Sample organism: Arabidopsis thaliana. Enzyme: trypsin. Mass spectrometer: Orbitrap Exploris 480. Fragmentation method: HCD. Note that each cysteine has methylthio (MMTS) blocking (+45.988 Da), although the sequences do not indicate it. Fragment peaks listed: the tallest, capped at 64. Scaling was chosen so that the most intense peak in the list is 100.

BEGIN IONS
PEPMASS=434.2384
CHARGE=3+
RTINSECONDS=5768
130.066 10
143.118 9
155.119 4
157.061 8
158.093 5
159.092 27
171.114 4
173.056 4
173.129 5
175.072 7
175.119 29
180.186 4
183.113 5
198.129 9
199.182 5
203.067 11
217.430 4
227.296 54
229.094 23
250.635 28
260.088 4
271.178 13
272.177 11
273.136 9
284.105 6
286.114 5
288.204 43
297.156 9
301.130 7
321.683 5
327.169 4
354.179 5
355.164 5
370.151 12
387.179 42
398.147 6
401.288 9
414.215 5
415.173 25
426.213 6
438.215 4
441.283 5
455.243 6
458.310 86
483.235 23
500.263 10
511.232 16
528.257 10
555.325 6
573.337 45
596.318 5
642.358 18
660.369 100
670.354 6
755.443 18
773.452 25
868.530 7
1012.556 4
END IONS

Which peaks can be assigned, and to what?
175.119 is y1+, 288.204 is y2+, 401.288 is y3+, 458.310 is y4+, 573.337 is y5+, 660.369 is y6+, 773.452 is y7+, 229.094 is b3+, 415.173 is b4+, 528.257 is b5+, 158.093 is y1-NH3+, 271.178 is y2-NH3+, 441.283 is y4-NH3+, 555.325 is y5-H2O+, 642.358 is y6-H2O+, 321.683 is y6-H2O++, 755.443 is y7-H2O+, 868.530 is y8-H2O+, 398.147 is b4-NH3+, 511.232 is b5-NH3+, 387.179 is a4+, 500.263 is a5+, 143.118 is internal GL-CO, 171.114 is internal GL, 173.056 is internal DG, 175.072 is internal SD-CO, 203.067 is internal SD, 260.088 is internal SDG, 273.136 is internal NW-CO, 301.130 is internal NW, 414.215 is internal NWI, 159.092 is imm W

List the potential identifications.
1. GGNWILSDGLLR, 99%

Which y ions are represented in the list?
y1, y2, y3, y4, y5, y6 and y7.